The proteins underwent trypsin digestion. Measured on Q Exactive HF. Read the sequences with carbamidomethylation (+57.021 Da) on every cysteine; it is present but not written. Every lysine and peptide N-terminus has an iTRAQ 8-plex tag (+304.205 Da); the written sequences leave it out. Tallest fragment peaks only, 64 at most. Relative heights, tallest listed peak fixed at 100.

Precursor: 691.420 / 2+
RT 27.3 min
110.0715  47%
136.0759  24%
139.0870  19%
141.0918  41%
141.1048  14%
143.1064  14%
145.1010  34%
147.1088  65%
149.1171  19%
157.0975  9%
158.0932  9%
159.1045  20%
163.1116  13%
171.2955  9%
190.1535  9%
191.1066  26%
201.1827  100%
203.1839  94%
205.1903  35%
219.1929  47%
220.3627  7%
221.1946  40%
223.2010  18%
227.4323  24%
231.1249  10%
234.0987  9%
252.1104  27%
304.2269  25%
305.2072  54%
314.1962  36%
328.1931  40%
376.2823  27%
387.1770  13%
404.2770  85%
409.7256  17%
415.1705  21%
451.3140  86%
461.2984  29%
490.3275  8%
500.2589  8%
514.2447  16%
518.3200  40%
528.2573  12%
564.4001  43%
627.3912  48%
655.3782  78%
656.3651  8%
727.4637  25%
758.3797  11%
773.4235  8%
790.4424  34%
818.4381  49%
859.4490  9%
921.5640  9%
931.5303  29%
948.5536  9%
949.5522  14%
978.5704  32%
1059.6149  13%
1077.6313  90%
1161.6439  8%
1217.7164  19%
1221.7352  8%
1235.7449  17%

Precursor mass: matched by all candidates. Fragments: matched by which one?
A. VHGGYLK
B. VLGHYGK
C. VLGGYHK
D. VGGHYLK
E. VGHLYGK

VGGHYLK, option D. Number of matched b and y ions: 10 for A, 4 for B, 4 for C, 12 for D and 6 for E.

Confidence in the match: 0.98
Matched peaks:
m/z 110.0715: imm. H
m/z 136.0759: imm. Y
m/z 328.1931: b(4)++
m/z 376.2823: a(1)
m/z 404.2770: b(1)
m/z 409.7256: b(5)++
m/z 415.1705: int GGHY
m/z 451.3140: y(1)
m/z 461.2984: b(2)
m/z 490.3275: a(3)
m/z 518.3200: b(3)
m/z 564.4001: y(2)
m/z 655.3782: b(4)
m/z 727.4637: y(3)
m/z 790.4424: a(5)
m/z 818.4381: b(5)
m/z 931.5303: b(6)
m/z 978.5704: y(6)